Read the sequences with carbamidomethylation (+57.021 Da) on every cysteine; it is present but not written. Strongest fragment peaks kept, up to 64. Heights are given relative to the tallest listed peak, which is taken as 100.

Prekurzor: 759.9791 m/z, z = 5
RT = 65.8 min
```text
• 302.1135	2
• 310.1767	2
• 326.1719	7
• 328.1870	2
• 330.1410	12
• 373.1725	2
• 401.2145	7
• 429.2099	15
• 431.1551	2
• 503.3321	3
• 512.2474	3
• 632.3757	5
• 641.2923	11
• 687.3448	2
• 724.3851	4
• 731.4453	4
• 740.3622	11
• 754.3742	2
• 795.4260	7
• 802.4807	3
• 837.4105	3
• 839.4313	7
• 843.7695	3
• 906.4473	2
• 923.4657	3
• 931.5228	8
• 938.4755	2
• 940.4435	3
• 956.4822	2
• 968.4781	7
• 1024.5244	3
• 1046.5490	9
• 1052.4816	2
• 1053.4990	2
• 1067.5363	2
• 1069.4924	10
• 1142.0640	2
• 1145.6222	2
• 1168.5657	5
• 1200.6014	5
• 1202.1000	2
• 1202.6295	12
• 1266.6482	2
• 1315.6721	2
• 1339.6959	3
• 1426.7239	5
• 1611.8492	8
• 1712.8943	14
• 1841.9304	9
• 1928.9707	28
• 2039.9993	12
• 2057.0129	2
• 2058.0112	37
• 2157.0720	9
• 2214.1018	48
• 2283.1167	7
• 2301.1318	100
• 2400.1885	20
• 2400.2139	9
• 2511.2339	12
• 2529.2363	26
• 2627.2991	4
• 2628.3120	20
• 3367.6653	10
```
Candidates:
1. SQNVPIDWEVVEVSGVESETGKSHGVDEAVESLKR (99%)
Mods: none
Molecular formula: C162H259N45O60
Calculated mass: 3794.8599 Da
Fragment ions:
- 302.1135: internal DW
- 310.1767: internal EVV-H2O
- 326.1719: internal PID
- 328.1870: internal EVV
- 330.1410: b3
- 373.1725: internal EVSG
- 401.2145: a4
- 429.2099: b4
- 431.1551: internal DWE
- 503.3321: y4
- 512.2474: internal PIDW
- 632.3757: y5
- 641.2923: internal PIDWE
- 731.4453: y6
- 740.3622: internal PIDWEV
- 754.3742: b7
- 802.4807: y7
- 931.5228: y8
- 940.4435: b8
- 956.4822: y18-NH3^2
- 1046.5490: y9
- 1052.4816: b9-NH3
- 1069.4924: b9
- 1142.0640: y22-H2O^2
- 1145.6222: y10
- 1168.5657: b10
- 1200.6014: y23^2
- 1202.6295: y11
- 1339.6959: y12
- 1426.7239: y13
- 1611.8492: y15
- 1712.8943: y16
- 1841.9304: y17
- 1928.9707: y18
- 2039.9993: y19-H2O
- 2058.0112: y19
- 2157.0720: y20
- 2214.1018: y21
- 2283.1167: y22-H2O
- 2301.1318: y22
- 2400.1885: y23
- 2511.2339: y24-H2O
- 2529.2363: y24
- 2628.3120: y25
- 3367.6653: y31

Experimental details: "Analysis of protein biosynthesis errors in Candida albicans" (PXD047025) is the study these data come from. Sample species: Candida albicans. Sample conditions: strain: T0; genotype: wild type; material: cells; medium: YPD; time: exponential phase (OD 1.0-1.5). Peptides were generated by digestion with trypsin. For these measurements the instrument was Q Exactive.